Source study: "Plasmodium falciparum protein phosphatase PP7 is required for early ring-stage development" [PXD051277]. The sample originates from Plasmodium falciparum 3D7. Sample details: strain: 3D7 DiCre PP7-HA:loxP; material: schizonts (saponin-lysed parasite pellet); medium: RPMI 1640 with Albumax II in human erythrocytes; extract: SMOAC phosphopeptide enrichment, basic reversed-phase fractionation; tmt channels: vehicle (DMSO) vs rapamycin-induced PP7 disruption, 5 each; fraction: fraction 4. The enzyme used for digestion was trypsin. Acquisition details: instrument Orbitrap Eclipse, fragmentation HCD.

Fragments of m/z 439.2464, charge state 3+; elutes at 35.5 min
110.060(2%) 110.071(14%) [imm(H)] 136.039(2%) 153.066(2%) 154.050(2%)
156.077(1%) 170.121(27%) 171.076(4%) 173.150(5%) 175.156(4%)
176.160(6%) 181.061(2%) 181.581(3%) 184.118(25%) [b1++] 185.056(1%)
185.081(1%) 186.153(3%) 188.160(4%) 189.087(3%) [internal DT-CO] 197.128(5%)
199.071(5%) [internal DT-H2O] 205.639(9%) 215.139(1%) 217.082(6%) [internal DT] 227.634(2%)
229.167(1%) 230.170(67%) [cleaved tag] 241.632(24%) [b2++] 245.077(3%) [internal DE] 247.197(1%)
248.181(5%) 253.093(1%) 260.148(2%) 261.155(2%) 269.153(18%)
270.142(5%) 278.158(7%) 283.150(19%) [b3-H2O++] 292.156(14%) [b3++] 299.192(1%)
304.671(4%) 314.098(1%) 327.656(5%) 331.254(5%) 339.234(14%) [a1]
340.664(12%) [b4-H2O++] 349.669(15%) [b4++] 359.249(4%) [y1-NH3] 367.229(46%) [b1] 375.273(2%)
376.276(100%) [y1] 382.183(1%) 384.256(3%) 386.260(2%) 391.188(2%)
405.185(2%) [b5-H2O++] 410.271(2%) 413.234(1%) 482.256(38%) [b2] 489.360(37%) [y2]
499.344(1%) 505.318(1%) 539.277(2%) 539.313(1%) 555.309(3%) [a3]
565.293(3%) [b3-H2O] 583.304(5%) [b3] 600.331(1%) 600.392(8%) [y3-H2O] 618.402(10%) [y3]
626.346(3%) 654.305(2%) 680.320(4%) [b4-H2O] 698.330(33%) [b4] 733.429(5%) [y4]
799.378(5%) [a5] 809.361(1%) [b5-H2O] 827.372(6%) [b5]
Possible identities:
* [TMT6plex]-HDTDELK[TMT6plex] (confidence 99%)
Modifications: a TMT 6/10/11-plex tag on the N-terminus and a TMT 6/10/11-plex tag on K7; Error: -0.9 ppm; Share of listed intensity explained: 76%; Cleavages seen: 6 of 6; Protein match: Rhoptry neck protein 2 (PF3D7_1452000, Q8IKV6); Observed mass: 1314.717 Da; Stretches of unproven order: none